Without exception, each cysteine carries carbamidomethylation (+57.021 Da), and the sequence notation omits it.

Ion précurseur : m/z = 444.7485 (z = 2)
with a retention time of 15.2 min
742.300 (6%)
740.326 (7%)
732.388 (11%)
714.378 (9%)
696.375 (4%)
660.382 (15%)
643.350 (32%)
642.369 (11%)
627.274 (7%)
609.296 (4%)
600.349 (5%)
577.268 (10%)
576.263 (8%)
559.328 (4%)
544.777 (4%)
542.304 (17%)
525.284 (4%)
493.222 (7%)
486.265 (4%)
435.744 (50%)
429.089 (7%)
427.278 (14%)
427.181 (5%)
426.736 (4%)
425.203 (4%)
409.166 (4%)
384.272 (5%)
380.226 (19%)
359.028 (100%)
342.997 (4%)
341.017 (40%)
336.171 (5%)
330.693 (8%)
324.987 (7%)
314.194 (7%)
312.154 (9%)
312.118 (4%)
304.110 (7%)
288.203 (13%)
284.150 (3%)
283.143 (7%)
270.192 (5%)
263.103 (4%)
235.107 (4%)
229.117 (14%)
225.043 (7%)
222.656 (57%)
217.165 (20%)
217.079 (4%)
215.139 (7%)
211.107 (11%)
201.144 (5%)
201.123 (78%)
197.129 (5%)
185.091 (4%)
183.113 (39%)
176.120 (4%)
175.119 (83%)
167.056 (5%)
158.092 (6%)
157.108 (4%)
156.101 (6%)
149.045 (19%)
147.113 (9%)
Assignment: LSGQLSGAR
Chance of being right: 35%
Close rivals: SELDRLR - 5%; something unlisted - 60%
More than one peptide fits the precursor and some of the fragments.
Peak assignments for the leading candidate:
157.11: y1-H2O
158.09: y1-NH3
175.12: y1
183.11: b2-H2O
201.12: b2
336.17: y7-NH3++
435.74: prec-H2O++
486.27: y5-NH3
643.35: b7
696.38: b8-H2O
714.38: b8

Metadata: Biological source: Bos taurus. Experimental condition: material: anterior pituitary; treatment: high plane of nutrition; time: 21 weeks of age. The digestion used trypsin. Fragmentation: HCD; instrument: Q Exactive HF.